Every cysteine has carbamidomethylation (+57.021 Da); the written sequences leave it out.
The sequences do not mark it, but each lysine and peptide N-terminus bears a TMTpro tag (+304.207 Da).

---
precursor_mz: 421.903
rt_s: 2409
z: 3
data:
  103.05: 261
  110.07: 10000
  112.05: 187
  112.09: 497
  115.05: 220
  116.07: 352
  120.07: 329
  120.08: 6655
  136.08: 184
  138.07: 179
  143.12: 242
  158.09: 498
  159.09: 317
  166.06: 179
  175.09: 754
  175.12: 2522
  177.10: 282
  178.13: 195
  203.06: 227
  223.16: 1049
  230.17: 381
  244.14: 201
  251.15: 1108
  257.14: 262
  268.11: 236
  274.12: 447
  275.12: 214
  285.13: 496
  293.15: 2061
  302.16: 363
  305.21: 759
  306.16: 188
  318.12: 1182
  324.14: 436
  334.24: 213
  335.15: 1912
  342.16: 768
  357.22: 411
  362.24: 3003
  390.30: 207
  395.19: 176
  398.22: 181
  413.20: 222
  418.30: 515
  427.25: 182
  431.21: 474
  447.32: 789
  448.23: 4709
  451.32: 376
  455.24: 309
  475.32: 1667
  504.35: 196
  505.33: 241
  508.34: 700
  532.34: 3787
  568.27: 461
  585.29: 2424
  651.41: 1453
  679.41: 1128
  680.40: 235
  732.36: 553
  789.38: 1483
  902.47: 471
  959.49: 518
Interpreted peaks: y1+ +R (175.12); y2+ +C (335.15); y3+ +L (448.23); y4+ +H (585.29); y4++ (293.15); y5+ +F (732.36); y6+ +G (789.38); y6++ (395.19); y7+ +L (902.47); b1+ +G (362.24); b2+ +L (475.32); b3+ +G (532.34); b4+ +F (679.41); y1-NH3+ (158.09); y2-NH3+ (318.12); y3-NH3+ (431.21); y4-NH3+ (568.27); a1+ (334.24); a2+ (447.32); a3+ (504.35); a4+ (651.41); int. HL-CO (223.16); int. HL (251.15); int. FH-CO (257.14); int. LC (274.12); int. FH (285.13); int. GFH (342.16); int. FHL (398.22); int. LGFH (455.24); immonium H (110.07); immonium R-NH3 (112.09); immonium F (120.08); tag ion (305.21)
Hits: {"GLGFHLCR": "99%"}
Mods: only the fixed ones
Monoisotopic mass: 1262.6879 Da
Bonds covered: 7 of 7
Source protein: Lysosomal alpha-glucosidase (GAA, P10253)
Specificity: one end was not made by the enzyme

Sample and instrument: The sample originates from Homo sapiens. Time-resolved IMPRINTS-CETSA (thermal shift proteomics) study of PC3 prostate cancer cells treated with 1 mM gemfibrozil, to find proteins whose thermal stability changes over time after treatment. DMSO control and four treatment times (30 min, 2 h, 6 h, 12 h) in three biological replicates were TMT16-multiplexed per heating temperature and fractionated before LC-MS. Sample details: strain: PC3; fraction: 17. Enzyme used for proteolysis: trypsin. MS2 spectra: HCD, acquired on Q Exactive.